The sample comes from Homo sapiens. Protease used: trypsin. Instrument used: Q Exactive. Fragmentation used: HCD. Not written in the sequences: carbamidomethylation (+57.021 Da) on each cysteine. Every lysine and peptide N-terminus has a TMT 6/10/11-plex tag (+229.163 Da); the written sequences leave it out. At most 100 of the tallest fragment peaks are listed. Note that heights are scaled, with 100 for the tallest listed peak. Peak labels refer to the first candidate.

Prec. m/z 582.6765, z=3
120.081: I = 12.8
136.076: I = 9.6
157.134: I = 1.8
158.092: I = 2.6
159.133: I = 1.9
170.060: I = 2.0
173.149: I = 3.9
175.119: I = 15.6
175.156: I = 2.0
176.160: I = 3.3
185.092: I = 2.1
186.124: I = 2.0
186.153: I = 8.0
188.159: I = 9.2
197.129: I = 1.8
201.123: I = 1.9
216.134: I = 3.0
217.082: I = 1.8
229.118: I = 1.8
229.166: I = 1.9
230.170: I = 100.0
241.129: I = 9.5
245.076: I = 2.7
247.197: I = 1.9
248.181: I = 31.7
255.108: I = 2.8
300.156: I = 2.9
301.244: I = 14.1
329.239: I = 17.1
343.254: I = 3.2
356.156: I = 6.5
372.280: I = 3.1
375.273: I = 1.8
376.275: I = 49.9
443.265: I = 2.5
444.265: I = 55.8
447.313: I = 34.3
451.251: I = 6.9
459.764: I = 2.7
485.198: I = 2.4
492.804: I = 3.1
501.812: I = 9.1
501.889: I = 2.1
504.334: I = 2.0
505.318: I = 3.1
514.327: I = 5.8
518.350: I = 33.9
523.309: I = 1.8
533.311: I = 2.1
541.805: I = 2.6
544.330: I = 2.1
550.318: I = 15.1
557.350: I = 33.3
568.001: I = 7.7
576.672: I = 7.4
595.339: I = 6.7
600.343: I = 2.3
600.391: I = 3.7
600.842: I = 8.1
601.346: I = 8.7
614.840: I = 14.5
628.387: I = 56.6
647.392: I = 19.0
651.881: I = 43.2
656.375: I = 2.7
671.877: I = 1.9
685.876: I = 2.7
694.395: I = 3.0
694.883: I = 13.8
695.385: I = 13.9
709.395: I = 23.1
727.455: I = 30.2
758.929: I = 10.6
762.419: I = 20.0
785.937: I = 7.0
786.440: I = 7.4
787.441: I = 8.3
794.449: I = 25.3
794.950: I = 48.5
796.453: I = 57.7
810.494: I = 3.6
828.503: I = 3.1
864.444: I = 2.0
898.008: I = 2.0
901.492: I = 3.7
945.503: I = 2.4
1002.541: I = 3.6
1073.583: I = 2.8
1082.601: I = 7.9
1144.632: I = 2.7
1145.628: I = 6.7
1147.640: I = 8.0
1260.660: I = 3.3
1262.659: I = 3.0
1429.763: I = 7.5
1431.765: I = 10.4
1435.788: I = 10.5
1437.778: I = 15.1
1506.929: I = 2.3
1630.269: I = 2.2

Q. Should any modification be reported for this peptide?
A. No, none.

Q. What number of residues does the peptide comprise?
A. 12 residues long.

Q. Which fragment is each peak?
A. 201.123 internal-VT, 217.082 internal-DE-CO, 229.118 internal-DL, 230.170 cleaved tag, 245.076 internal-DE, 300.156 internal-DLA, 301.244 a1, 329.239 b1, 376.275 y1, 444.265 b2, 447.313 y2, 451.251 y6-NH3^2, 459.764 y6^2, 492.804 b7^2, 518.350 y3, 541.805 b8-NH3^2, 550.318 b8^2, 557.350 b3, 576.672 precursor-H2O^3, 595.339 y9^2, 600.391 a4, 614.840 b9^2, 628.387 b4, 647.392 y4, 651.881 y10^2, 685.876 b11^2, 709.395 y11^2, 727.455 b5, 762.419 y5, 810.494 b6-H2O, 828.503 b6, 901.492 y6-NH3, 1002.541 y7-NH3, 1082.601 b8-NH3

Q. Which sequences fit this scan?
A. VDLAVTRDEAAK
Estimated probability: 99%

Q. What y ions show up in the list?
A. y1, y2, y3, y4, y5, y6, y9, y10 and y11.